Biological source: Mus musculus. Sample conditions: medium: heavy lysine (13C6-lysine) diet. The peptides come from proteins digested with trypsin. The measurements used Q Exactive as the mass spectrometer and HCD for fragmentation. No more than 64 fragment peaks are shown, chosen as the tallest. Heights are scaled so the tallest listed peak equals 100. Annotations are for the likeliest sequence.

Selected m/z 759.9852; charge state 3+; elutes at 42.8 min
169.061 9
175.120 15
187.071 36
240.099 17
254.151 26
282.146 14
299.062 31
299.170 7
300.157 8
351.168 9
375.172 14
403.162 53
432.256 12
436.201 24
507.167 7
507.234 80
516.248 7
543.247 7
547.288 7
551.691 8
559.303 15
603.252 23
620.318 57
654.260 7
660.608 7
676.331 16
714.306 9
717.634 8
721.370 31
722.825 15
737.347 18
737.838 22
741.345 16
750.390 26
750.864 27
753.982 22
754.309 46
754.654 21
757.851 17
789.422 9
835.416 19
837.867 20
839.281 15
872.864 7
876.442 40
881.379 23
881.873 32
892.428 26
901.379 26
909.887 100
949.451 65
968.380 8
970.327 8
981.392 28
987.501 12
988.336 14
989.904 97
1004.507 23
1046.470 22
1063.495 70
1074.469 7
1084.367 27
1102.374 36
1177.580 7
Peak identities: none made
Candidate peptides: not identified